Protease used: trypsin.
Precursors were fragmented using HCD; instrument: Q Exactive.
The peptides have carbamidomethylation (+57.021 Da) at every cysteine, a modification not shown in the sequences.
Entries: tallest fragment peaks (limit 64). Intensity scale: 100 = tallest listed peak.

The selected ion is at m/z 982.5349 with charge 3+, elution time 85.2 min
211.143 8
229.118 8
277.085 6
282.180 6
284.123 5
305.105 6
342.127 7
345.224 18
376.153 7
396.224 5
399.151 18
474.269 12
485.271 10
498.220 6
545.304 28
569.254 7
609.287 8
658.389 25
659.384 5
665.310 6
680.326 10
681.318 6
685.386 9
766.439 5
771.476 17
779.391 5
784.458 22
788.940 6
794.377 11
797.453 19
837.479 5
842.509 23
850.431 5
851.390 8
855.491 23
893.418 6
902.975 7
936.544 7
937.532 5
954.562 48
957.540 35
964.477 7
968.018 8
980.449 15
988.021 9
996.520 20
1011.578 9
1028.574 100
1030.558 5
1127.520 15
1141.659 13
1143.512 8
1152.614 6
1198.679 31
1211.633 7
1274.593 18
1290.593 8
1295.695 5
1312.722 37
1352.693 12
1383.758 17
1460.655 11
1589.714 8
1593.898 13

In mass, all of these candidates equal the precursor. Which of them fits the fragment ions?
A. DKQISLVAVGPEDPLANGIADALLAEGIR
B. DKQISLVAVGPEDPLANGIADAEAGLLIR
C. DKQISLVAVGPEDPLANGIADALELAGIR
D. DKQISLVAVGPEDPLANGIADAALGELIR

A, that is, DKQISLVAVGPEDPLANGIADALLAEGIR.

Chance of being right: 99%
Assignments: y3 (345.224) | y4 (474.269) | y5 (545.304) | y6 (658.389) | y7 (771.476) | y8 (842.509) | y9 (957.540) | y10 (1028.574) | y11 (1141.659) | y12 (1198.679) | y13 (1312.722) | y14 (1383.758) | y16 (1593.898) | y16++ (797.453) | y19++ (968.018) | y20++ (996.520) | b4 (485.271) | b6 (685.386) | b7 (784.458) | b8 (855.491) | b9 (954.562) | b10 (1011.578) | b13 (1352.693) | b18++ (902.975) | y13-NH3 (1295.695) | y16-NH3++ (788.940) | b7-H2O (766.439) | b8-H2O (837.479) | b9-H2O (936.544) | b9-NH3 (937.532) | internal PL (211.143) | internal PLA (282.180) | internal GPE (284.123) | internal PED (342.127) | internal PLAN (396.224) | internal GPED (399.151)